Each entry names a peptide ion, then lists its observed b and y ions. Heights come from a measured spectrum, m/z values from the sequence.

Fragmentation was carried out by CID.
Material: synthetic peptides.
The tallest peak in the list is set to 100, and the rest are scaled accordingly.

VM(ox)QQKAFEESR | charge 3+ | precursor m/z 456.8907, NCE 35
* 131.579 : 1 <y(2)++>
* 175.119 : 5 <y(1)>
* 196.100 : 1 <y(3)++>
* 247.111 : 22 <b(2)>
* 260.622 : 1 <y(4)++>
* 262.151 : 26 <y(2)>
* 316.165 : 7 <b(5)++>
* 334.156 : 12 <y(5)++>
* 351.684 : 21 <b(6)++>
* 369.674 : 6 <y(6)++>
* 375.170 : 8 <b(3)>
* 391.194 : 32 <y(3)>
* 425.218 : 17 <b(7)++>
* 433.722 : 19 <y(7)++>
* 489.739 : 14 <b(8)++>
* 497.751 : 12 <y(8)++>
* 503.228 : 11 <b(4)>
* 520.236 : 62 <y(4)>
* 554.261 : 19 <b(9)++>
* 561.781 : 66 <y(9)++>
* 597.777 : 2 <b(10)++>
* 631.323 : 8 <b(5)>
* 635.298 : 100 <y(10)++>
* 667.305 : 40 <y(5)>
* 702.360 : 15 <b(6)>
* 738.342 : 13 <y(6)>
* 849.429 : 4 <b(7)>
* 866.437 : 2 <y(7)>
* 978.471 : 1 <b(8)>
* 994.495 : 1 <y(8)>

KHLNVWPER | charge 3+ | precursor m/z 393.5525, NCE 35
* 152.584 : 1 <y(2)++>
* 175.119 : 11 <y(1)>
* 190.126 : 1 <b(3)++>
* 201.111 : 10 <y(3)++>
* 247.148 : 2 <b(4)++>
* 266.161 : 3 <b(2)>
* 294.150 : 11 <y(4)++>
* 296.682 : 8 <b(5)++>
* 304.162 : 3 <y(2)>
* 343.685 : 4 <y(5)++>
* 379.245 : 8 <b(3)>
* 400.706 : 3 <y(6)++>
* 401.214 : 100 <y(3)>
* 438.248 : 1 <b(7)++>
* 457.248 : 2 <y(7)++>
* 493.288 : 4 <b(4)>
* 502.769 : 7 <b(8)++>
* 525.778 : 5 <y(8)++>
* 587.294 : 13 <y(4)>
* 592.357 : 13 <b(5)>
* 686.362 : 2 <y(5)>
* 778.436 : 3 <b(6)>
* 800.405 : 1 <y(6)>

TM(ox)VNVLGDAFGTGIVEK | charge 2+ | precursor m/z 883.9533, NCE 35
* 249.090 : 1 <b(2)>
* 276.155 : 2 <y(2)>
* 348.159 : 5 <b(3)>
* 375.224 : 10 <y(3)>
* 425.737 : 1 <y(8)++>
* 461.256 : 1 <y(9)++>
* 462.202 : 8 <b(4)>
* 488.308 : 4 <y(4)>
* 545.329 : 12 <y(5)>
* 547.280 : 2 <y(11)++>
* 561.270 : 24 <b(5)>
* 646.377 : 13 <y(6)>
* 653.356 : 1 <y(13)++>
* 674.354 : 23 <b(6)>
* 703.398 : 35 <y(7)>
* 710.378 : 1 <y(14)++>
* 731.376 : 6 <b(7)>
* 759.912 : 2 <y(15)++>
* 833.429 : 2 <y(16)++>
* 846.403 : 10 <b(8)>
* 850.467 : 25 <y(8)>
* 917.440 : 9 <b(9)>
* 921.504 : 19 <y(9)>
* 1036.531 : 19 <y(10)>
* 1064.508 : 16 <b(10)>
* 1093.552 : 100 <y(11)>
* 1121.530 : 4 <b(11)>
* 1206.636 : 79 <y(12)>
* 1222.577 : 6 <b(12)>
* 1279.599 : 1 <b(13)>
* 1305.705 : 12 <y(13)>
* 1392.683 : 7 <b(14)>
* 1419.748 : 13 <y(14)>
* 1491.751 : 7 <b(15)>
* 1518.816 : 15 <y(15)>
* 1620.794 : 7 <b(16)>

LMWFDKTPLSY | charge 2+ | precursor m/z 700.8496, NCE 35
* 245.132 : 18 <b(2)>
* 269.113 : 45 <y(2)>
* 354.700 : 1 <y(6)++>
* 382.197 : 2 <y(3)>
* 411.204 : 1 <b(6)++>
* 412.213 : 1 <y(7)++>
* 431.211 : 29 <b(3)>
* 479.250 : 91 <y(4)>
* 510.255 : 2 <b(8)++>
* 578.787 : 100 <y(9)++>
* 580.298 : 24 <y(5)>
* 610.313 : 87 <b(10)++>
* 644.308 : 12 <y(10)++>
* 693.307 : 21 <b(5)>
* 708.393 : 15 <y(6)>
* 821.401 : 20 <b(6)>
* 823.420 : 53 <y(7)>
* 922.449 : 74 <b(7)>
* 970.488 : 57 <y(8)>
* 1019.502 : 3 <b(8)>
* 1132.586 : 62 <b(9)>
* 1156.567 : 65 <y(9)>
* 1219.618 : 13 <b(10)>
* 1287.608 : 1 <y(10)>

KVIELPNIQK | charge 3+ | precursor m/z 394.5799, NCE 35
* 138.089 : 1 <y(2)++>
* 147.113 : 5 <y(1)>
* 171.131 : 1 <b(3)++>
* 194.631 : 1 <y(3)++>
* 228.171 : 1 <b(2)>
* 235.652 : 2 <b(4)++>
* 275.171 : 3 <y(2)>
* 292.194 : 21 <b(5)++>
* 300.179 : 100 <y(5)++>
* 340.721 : 8 <b(6)++>
* 341.255 : 8 <b(3)>
* 356.721 : 8 <y(6)++>
* 388.255 : 6 <y(3)>
* 397.742 : 1 <b(7)++>
* 421.243 : 2 <y(7)++>
* 454.284 : 9 <b(8)++>
* 470.297 : 53 <b(4)>
* 477.785 : 2 <y(8)++>
* 502.298 : 10 <y(4)>
* 518.313 : 10 <b(9)++>
* 527.319 : 3 <y(9)++>
* 583.381 : 55 <b(5)>
* 599.351 : 54 <y(5)>
* 680.434 : 1 <b(6)>
* 712.435 : 1 <y(6)>
* 794.477 : 2 <b(7)>
* 841.478 : 1 <y(7)>
* 907.561 : 1 <b(8)>

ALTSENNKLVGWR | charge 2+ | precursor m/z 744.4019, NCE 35
* 286.176 : 3 <b(3)>
* 361.198 : 5 <y(2)>
* 373.208 : 1 <b(4)>
* 418.220 : 57 <y(3)>
* 436.759 : 1 <y(7)++>
* 486.261 : 1 <b(9)++>
* 493.780 : 5 <y(8)++>
* 502.251 : 1 <b(5)>
* 517.288 : 46 <y(4)>
* 558.301 : 4 <y(9)++>
* 564.306 : 1 <b(11)++>
* 601.817 : 35 <y(10)++>
* 616.294 : 3 <b(6)>
* 630.372 : 47 <y(5)>
* 652.341 : 100 <y(11)++>
* 657.346 : 3 <b(12)++>
* 708.883 : 9 <y(12)++>
* 730.337 : 4 <b(7)>
* 758.467 : 16 <y(6)>
* 858.432 : 5 <b(8)>
* 872.510 : 17 <y(7)>
* 971.516 : 17 <b(9)>
* 986.553 : 37 <y(8)>
* 1070.584 : 27 <b(10)>
* 1115.596 : 13 <y(9)>
* 1127.605 : 3 <b(11)>
* 1202.628 : 18 <y(10)>
* 1303.675 : 12 <y(11)>
* 1313.685 : 7 <b(12)>
* 1416.759 : 1 <y(12)>